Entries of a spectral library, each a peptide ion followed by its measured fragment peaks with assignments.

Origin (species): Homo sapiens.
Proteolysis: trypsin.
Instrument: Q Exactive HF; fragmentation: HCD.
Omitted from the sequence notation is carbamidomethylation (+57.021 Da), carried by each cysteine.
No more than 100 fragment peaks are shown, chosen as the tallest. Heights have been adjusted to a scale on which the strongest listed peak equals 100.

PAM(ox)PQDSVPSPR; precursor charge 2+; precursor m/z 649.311
120.081 [17%] 129.102 [11%] 130.086 [5%] 133.060 [35%]
136.075 [49%] 138.055 [6%] 141.102 [15%][a2] 145.060 [5%]
147.113 [10%] 149.404 [3%] 151.243 [3%] 156.076 [26%]
159.076 [4%] 169.097 [44%][b2] 171.076 [5%] 173.055 [11%]
175.118 [9%][y1] 189.087 [8%] 190.082 [18%] 201.123 [6%]
216.134 [5%] 219.148 [6%] 220.217 [3%] 225.098 [4%]
234.144 [30%] 243.108 [12%] 247.104 [23%] 252.134 [8%][b3-CH4SO]
255.145 [3%][y2-NH3] 256.126 [4%] 261.971 [51%] 265.117 [28%]
272.170 [6%][y2] 273.119 [4%] 275.102 [5%] 276.129 [5%]
283.140 [11%] 284.159 [47%][SVP internal] 288.118 [4%] 291.129 [14%]
302.170 [29%] 316.131 [42%][b3] 320.122 [5%] 333.643 [5%]
334.617 [4%] 347.228 [19%] 358.989 [4%] 360.186 [4%]
365.161 [7%] 387.259 [7%] 415.175 [5%] 415.254 [7%]
420.688 [6%] 429.171 [11%] 436.177 [5%] 449.684 [6%]
455.201 [5%] 456.254 [19%][y4] 461.356 [3%] 474.186 [4%]
484.680 [4%] 486.706 [5%] 491.747 [18%][y9(2+)] 493.202 [5%]
493.694 [5%] 495.176 [5%] 498.162 [6%] 500.209 [5%]
502.203 [4%] 502.288 [5%] 522.698 [11%] 533.268 [11%][y10-CH4SO(2+)]
555.791 [5%] 565.266 [8%][y10(2+)] 592.270 [5%][y11-NH3(2+)] 617.312 [22%][prec-CH4SO(2+)]
626.210 [5%] 627.212 [5%] 630.377 [4%] 642.356 [19%][y6]
644.223 [14%] 646.169 [6%] 666.278 [7%] 716.282 [11%]
729.315 [4%] 739.298 [7%] 757.305 [8%] 757.381 [11%][y7]
774.396 [7%] 814.332 [4%] 871.352 [4%] 885.445 [9%][y8]
896.745 [4%] 908.964 [7%] 982.364 [6%] 982.490 [100%][y9]
1065.529 [5%][y10-CH4SO] 1136.569 [6%][y11-CH4SO]
Confidence: 0.99

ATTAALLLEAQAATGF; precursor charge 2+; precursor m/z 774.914
120.081 [72%][Imm-F] 126.530 [14%] 129.066 [10%] 129.102 [14%]
131.465 [12%] 133.061 [12%] 136.075 [100%] 141.102 [11%]
143.081 [13%] 155.117 [11%] 159.076 [26%] 159.092 [15%]
163.111 [46%] 166.086 [60%][y1] 169.097 [24%] 173.092 [34%][b2]
173.128 [14%] 177.102 [19%] 183.112 [18%] 185.128 [11%]
185.164 [15%] 191.625 [12%] 193.095 [13%] 200.102 [19%]
200.139 [36%] 201.123 [39%] 214.117 [20%] 215.138 [19%]
223.107 [46%][y2] 227.174 [15%] 228.133 [57%] 237.123 [25%]
238.117 [14%] 243.108 [36%] 243.134 [15%] 244.128 [16%][TAA internal]
256.129 [23%][b3-H2O] 268.094 [10%] 268.165 [13%] 271.087 [12%]
271.139 [16%][AQA internal] 278.112 [22%] 297.099 [13%] 303.111 [17%]
315.166 [52%] 323.116 [49%] 324.155 [23%][y3] 327.167 [21%][b4-H2O]
327.202 [17%] 339.088 [33%] 341.216 [14%] 357.212 [12%][TAAL internal]
361.151 [18%] 379.160 [15%] 383.138 [15%] 398.204 [17%][b5-H2O]
400.256 [15%] 406.514 [14%] 414.233 [15%] 416.006 [12%]
416.213 [36%][b5] 428.250 [23%] 455.155 [13%] 458.262 [13%]
471.086 [12%] 510.620 [11%] 511.286 [28%][b6-H2O] 525.262 [13%]
529.298 [20%][b6] 547.226 [13%] 564.154 [13%] 588.698 [11%]
610.230 [16%] 624.372 [17%][b7-H2O] 642.379 [17%][b7] 664.340 [22%]
681.255 [15%] 709.306 [11%] 753.413 [15%] 811.409 [31%]
884.508 [12%][b9] 923.363 [21%] 955.550 [13%][b10] 981.514 [19%]
1022.439 [17%] 1078.569 [25%] 1099.750 [12%]
Confidence: 0.99

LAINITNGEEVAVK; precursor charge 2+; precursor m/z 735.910
120.081 [20%] 129.102 [14%][y1-H2O] 136.075 [15%] 147.112 [23%][y1]
155.118 [5%] 157.133 [38%][a2] 169.097 [6%] 171.112 [4%]
175.119 [24%] 183.112 [9%] 185.128 [71%][b2] 199.180 [5%]
200.139 [35%] 203.121 [5%] 210.025 [8%] 211.107 [6%]
213.159 [5%] 215.138 [8%] 219.148 [9%] 227.102 [13%]
227.175 [5%] 228.134 [66%] 231.097 [6%] 233.131 [14%]
242.149 [6%] 246.181 [11%][y2] 253.189 [8%] 254.148 [6%]
261.126 [8%] 263.138 [5%] 296.196 [6%] 298.212 [18%][b3]
299.170 [24%][AIN internal] 317.217 [16%][y3] 329.181 [4%][NIT internal] 336.159 [12%]
341.217 [16%][INI internal] 360.194 [8%] 364.153 [21%] 367.233 [8%]
384.261 [7%][a4] 385.728 [5%] 395.227 [8%][b4-NH3] 401.214 [11%]
412.254 [30%][b4] 416.286 [14%][y4] 480.318 [5%] 492.289 [5%]
497.345 [5%][a5] 498.775 [100%] 525.336 [9%][b5] 529.308 [7%]
531.203 [5%] 545.327 [11%][y5] 555.318 [48%] 600.261 [7%]
611.861 [9%] 630.272 [5%] 657.366 [16%] 664.798 [18%]
666.270 [6%] 672.399 [15%] 674.372 [5%][y6] 684.289 [6%]
696.789 [6%] 701.303 [8%] 705.789 [10%] 706.293 [11%]
711.793 [5%] 720.802 [5%] 721.300 [6%] 726.799 [8%]
727.300 [12%] 727.391 [4%][prec-NH3(2+)] 727.793 [6%] 731.389 [18%][y7]
770.453 [15%] 845.434 [29%][y8] 857.398 [5%] 894.426 [16%]
899.487 [9%] 907.439 [5%] 928.466 [7%][y9-H2O] 929.454 [11%][y9-NH3]
946.481 [96%][y9] 994.491 [10%] 996.545 [61%] 1059.564 [27%][y10]
1061.577 [7%] 1109.617 [6%] 1110.585 [5%] 1112.591 [5%]
1156.583 [9%][y11-NH3] 1173.607 [36%][y11] 1184.574 [5%] 1209.650 [5%]
1223.582 [6%] 1224.579 [7%] 1286.685 [5%][y12] 1297.662 [5%]
Confidence: 0.99

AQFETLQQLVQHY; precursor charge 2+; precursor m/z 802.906
120.081 [37%][Imm-F] 129.102 [13%] 130.065 [9%] 130.086 [7%]
131.552 [6%] 136.076 [19%][Imm-Y] 155.081 [6%] 156.077 [10%]
159.091 [11%] 159.286 [6%] 163.423 [8%] 166.050 [7%]
171.112 [6%] 172.071 [9%] 172.107 [6%][a2] 172.256 [6%]
173.128 [7%] 175.118 [7%] 183.076 [44%][b2-NH3] 183.149 [8%]
185.128 [16%] 185.165 [7%] 187.143 [16%][TL-CO internal] 193.914 [6%]
198.088 [7%] 200.102 [100%][b2] 201.124 [7%] 213.087 [7%]
215.138 [11%][TL internal] 216.097 [7%] 242.149 [12%][LQ internal] 245.544 [6%]
247.111 [8%] 249.123 [12%][FE-CO internal] 251.102 [18%] 257.124 [7%][QQ internal]
268.165 [7%] 273.118 [8%] 277.118 [8%][FE internal] 311.115 [9%]
319.139 [44%][y2] 332.196 [22%] 341.182 [8%] 347.171 [19%][b3]
360.155 [13%][FET-H2O internal] 370.207 [8%][LQQ internal] 378.166 [11%][FET internal] 393.198 [7%]
412.217 [6%] 418.264 [7%] 429.187 [12%][y3-H2O] 430.171 [19%][y3-NH3]
447.197 [15%][y3] 455.086 [6%] 455.225 [7%] 456.279 [8%]
515.228 [7%] 525.301 [8%] 546.264 [21%][y4] 602.358 [7%]
659.352 [13%][y5] 664.819 [7%] 690.345 [7%][b6] 703.623 [7%]
715.396 [13%] 769.400 [8%] 770.385 [22%][y6-NH3] 787.403 [8%][y6]
790.885 [6%] 881.421 [7%] 898.441 [15%][y7-NH3] 915.467 [13%][y7]
1009.541 [8%] 1026.531 [19%] 1027.536 [38%] 1046.571 [8%]
1077.539 [8%] 1085.041 [7%] 1129.594 [19%][y9] 1158.674 [7%]
1258.638 [14%][y10] 1405.707 [19%][y11]
Confidence: 0.99